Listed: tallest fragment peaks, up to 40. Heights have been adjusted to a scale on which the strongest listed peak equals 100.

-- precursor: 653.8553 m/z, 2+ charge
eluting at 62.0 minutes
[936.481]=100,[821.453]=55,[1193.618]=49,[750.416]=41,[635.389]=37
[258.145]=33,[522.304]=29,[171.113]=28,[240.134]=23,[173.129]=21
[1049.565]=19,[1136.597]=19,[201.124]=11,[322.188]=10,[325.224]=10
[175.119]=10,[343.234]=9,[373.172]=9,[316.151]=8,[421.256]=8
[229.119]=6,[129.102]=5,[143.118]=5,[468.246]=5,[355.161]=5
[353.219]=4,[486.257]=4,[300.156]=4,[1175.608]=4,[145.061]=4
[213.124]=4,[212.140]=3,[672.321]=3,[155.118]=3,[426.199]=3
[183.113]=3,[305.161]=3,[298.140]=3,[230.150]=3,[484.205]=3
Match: IGSLDADITVFR - very high
Mods: none; Chemical formula: C58H95N15O19; Mass error: +2.4 ppm; Share of listed intensity explained: 93%; Cleavages seen: 11 of 11; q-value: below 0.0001; Protein match: 3-amino-5-hydroxybenzoic acid synthase family protein (SMUL_1930, A0AA86E021); Precursor neutral mass: 1305.696 Da; Residues the ladder does not order: none
Fragment ions: 143.118 (a2); 145.061 (internal GS); 171.113 (b2); 173.129 (internal SL-CO); 175.119 (y1); 183.113 (internal SL-H2O); 201.124 (internal SL); 229.119 (internal LD); 230.150 (a3); 240.134 (b3-H2O); 258.145 (b3); 298.140 (internal SLD-H2O); 300.156 (internal LDA); 305.161 (y2-NH3); 316.151 (internal SLD); 322.188 (y2); 353.219 (b4-H2O); 373.172 (internal GSLD); 421.256 (y3); 468.246 (b5-H2O); 486.257 (b5); 522.304 (y4); 635.389 (y5); 672.321 (b7); 750.416 (y6); 821.453 (y7); 936.481 (y8); 1049.565 (y9); 1136.597 (y10); 1175.608 (y11-H2O); 1193.618 (y11)

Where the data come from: Species listed for the study: Sulfurospirillum multivorans and Sulfurospirillum cavolei NBRC 109482. Digestion was done with trypsin. How were the spectra acquired? On Orbitrap Fusion, using HCD.